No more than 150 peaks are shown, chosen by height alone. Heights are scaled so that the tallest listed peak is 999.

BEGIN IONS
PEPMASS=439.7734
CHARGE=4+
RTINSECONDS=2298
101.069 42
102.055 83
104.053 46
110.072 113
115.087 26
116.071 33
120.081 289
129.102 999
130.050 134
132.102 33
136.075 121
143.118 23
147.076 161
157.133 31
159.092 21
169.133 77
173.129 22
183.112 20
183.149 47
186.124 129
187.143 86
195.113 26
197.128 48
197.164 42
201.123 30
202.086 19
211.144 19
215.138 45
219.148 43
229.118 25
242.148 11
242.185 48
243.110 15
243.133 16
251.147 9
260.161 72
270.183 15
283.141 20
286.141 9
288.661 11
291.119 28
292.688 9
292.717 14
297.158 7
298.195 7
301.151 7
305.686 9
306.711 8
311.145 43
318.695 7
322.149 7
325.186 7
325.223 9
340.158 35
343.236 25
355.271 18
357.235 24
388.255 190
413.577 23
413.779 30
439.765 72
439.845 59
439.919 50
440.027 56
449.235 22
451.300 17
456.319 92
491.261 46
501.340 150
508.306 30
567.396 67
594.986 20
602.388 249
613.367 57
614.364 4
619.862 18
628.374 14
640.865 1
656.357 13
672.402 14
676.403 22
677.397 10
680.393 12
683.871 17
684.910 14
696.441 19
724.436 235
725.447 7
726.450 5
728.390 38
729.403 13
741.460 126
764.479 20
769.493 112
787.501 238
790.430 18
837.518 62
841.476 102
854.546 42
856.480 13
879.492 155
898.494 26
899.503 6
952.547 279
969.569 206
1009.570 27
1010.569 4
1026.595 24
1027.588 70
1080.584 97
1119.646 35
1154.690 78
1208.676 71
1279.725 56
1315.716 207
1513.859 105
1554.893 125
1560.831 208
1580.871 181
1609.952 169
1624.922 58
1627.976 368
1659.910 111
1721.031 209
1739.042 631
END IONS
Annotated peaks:
- immonium E, 102.055
- y1-NH3, 130.050
- y1, 147.076
- y2-H2O, 242.148
- b2, 242.185
- y2-NH3, 243.133
- y2, 260.161
- int. LDG, 286.141
- y5-H2O++, 292.688
- int. DGK, 301.151
- b5++, 306.711
- int. KTI-H2O, 325.223
- int. KTI, 343.236
- int. IKL, 355.271
- y6-NH3++, 357.235
- y3, 388.255
- int. TIKL, 456.319
- y4, 501.340
- y9++, 508.306
- y5, 602.388
- b11-NH3++, 619.862
- b11++, 628.374
- b12-NH3++, 676.403
- b12++, 684.910
- b6-NH3, 724.436
- b6, 741.460
- y7-H2O, 769.493
- y7, 787.501
- b7-NH3, 837.518
- b7, 854.546
- b8-NH3, 952.547
- b8, 969.569
- b9-NH3, 1009.570
- b9-NH3 M+1, 1010.569
- b9, 1026.595
- b10, 1154.690
- y14-H2O, 1609.952
- y14, 1627.976
Best match: KIRTIELDGKTIKLQ
Estimated confidence: near certain
Close rivals: none close
PTMs: none
Formula: C78H142N22O23
Theoretical neutral mass: 1755.0618 Da
Measured neutral mass: 1755.064 Da

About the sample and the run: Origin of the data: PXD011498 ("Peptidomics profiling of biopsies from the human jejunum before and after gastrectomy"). The biological material was derived from Homo sapiens. Experimental condition: material: jejunum biopsy tissue; extract: peptides, guanidine HCl homogenate, acetonitrile precipitation, HLB solid phase extraction, reduced and alkylated. A protease was not used on the sample before the peptides were measured. For these measurements the instrument was Q Exactive.